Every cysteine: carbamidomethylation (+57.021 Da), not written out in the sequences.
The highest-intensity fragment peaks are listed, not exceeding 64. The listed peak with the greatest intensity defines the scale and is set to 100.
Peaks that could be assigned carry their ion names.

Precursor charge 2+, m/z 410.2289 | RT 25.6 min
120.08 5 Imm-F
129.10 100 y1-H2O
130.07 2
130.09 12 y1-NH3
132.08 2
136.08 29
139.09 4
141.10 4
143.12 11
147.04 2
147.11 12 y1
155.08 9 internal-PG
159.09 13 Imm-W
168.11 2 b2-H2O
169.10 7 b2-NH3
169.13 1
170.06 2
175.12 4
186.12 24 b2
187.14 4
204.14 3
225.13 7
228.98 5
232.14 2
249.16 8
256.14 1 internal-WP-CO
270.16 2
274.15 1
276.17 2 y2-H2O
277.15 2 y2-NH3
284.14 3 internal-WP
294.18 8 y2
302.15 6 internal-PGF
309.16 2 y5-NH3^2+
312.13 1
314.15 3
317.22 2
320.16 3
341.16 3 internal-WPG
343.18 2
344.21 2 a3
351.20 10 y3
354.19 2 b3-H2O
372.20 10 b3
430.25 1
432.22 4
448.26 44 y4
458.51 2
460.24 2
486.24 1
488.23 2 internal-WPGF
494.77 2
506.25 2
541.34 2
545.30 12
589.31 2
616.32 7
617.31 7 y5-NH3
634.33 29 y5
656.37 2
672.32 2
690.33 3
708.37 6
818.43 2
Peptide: GKWPGFK
Conf.: very strong
Mods: none
Monoisotopic mass: 818.4439 Da
Precursor error: -0.8 ppm
Backbone bonds with an ion: 5 of 6
Observed mass: 818.443 Da
Order not shown by the fragments: G1-K2

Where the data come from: Experimental condition: organism: Metallosphaera javensis; material: whole cells; treatment: none (host monoculture). Cleavage enzyme: trypsin. Instrument = Orbitrap Exploris 480; fragmentation = HCD.